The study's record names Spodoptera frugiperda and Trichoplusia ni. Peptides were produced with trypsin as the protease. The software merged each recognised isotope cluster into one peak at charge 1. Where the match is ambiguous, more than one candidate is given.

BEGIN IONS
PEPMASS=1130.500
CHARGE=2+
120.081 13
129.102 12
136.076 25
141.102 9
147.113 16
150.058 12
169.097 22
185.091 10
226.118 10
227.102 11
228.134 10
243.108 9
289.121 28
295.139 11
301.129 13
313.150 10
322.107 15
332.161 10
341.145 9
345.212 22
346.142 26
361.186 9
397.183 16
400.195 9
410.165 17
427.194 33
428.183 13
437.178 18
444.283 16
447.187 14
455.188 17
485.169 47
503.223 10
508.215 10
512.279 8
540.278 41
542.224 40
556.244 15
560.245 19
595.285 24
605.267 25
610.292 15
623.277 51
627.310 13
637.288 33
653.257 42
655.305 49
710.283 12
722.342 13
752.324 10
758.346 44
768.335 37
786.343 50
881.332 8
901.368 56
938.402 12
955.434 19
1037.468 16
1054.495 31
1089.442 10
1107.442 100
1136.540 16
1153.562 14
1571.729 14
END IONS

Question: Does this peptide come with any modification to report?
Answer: Affirmative: deamidation on N20.

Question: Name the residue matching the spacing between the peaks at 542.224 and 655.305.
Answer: The peaks are 113.081 apart, matching leucine or isoleucine (L/I) with residue mass 113.084.

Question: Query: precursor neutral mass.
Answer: Multiplying (m/z − 1.00728) by 2 gives a neutral mass of 2258.985 Da.

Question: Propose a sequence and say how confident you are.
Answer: DPSQNINWVVPEGGGGPAYN(deam)GM - confident

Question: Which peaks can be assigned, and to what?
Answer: 136.076 -> Y immonium, 141.102 -> internal-PA-28, 150.058 -> y1, 169.097 -> internal-PA, 185.091 -> a2, 226.118 -> internal-GPA, 227.102 -> internal-PE, 228.134 -> internal-NI, 243.108 -> internal-QN, 295.139 -> internal-PSQ-18, 301.129 -> internal-NW, 313.150 -> internal-PSQ, 322.107 -> y3, 332.161 -> internal-PAY, 341.145 -> internal-PEGG, 400.195 -> internal-NWV, 410.165 -> b4-18, 427.194 -> internal-PSQN, 428.183 -> b4, 447.187 -> internal-PAYN(deam), 455.188 -> internal-PEGGGG, 485.169 -> y4, 540.278 -> internal-PSQNI, 542.224 -> b5, 627.310 -> a6, 637.288 -> b6-18, 653.257 -> y6, 655.305 -> b6, 710.283 -> y7, 752.324 -> b7-17, 938.402 -> b8-17, 955.434 -> b8, 1037.468 -> b9-17, 1054.495 -> b9, 1089.442 -> y12-18, 1107.442 -> y12, 1136.540 -> b10-17, 1153.562 -> b10

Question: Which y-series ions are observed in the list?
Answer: y1, y3, y4, y6, y7 and y12.

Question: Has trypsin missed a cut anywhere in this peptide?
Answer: Zero.

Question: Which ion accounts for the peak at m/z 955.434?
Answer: m/z 955.434 is labelled b8, which refers to the first 8 residues (DPSQNINW), charge 1+.